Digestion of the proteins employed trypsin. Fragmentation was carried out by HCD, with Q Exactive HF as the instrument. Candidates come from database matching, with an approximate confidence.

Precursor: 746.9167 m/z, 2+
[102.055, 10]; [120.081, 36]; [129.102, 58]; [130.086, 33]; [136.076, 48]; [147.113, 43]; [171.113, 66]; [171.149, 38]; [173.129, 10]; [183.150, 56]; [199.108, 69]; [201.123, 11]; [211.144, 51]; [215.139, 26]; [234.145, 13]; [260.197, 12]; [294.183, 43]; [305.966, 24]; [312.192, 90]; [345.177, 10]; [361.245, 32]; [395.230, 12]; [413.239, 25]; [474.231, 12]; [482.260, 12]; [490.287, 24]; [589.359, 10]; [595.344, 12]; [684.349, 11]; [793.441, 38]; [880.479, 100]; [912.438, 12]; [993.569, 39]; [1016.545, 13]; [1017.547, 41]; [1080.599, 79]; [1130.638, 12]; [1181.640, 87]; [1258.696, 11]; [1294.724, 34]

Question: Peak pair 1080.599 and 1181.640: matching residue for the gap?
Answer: Measured gap 101.041 versus residue mass 101.048: a match to threonine (T).

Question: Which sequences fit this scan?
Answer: TPLTSISGFVETLK, probability 0.99

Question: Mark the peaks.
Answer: 147.113 -> y1, 260.197 -> y2, 361.245 -> y3, 490.287 -> y4, 589.359 -> y5, 793.441 -> y7, 880.479 -> y8, 993.569 -> y9, 1080.599 -> y10, 1181.640 -> y11, 1294.724 -> y12, 199.108 -> b2, 312.192 -> b3, 413.239 -> b4, 129.102 -> y1-H2O, 130.086 -> y1-NH3, 294.183 -> b3-H2O, 395.230 -> b4-H2O, 482.260 -> b5-H2O, 595.344 -> b6-H2O, 171.113 -> a2, 173.129 -> internal SI-CO, 183.150 -> internal PL-CO, 201.123 -> internal SI, 211.144 -> internal PL, 215.139 -> internal LT, 345.177 -> internal SISG, 102.055 -> imm(E), 120.081 -> imm(F)

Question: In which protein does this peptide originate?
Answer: histidine kinase (CD630_26370, Q182X0), residues 216 to 229.

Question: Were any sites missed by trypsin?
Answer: None were missed.

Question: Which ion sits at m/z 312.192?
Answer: Ion b3 is the peak at m/z 312.192: the first 3 residues (TPL), charge 1+.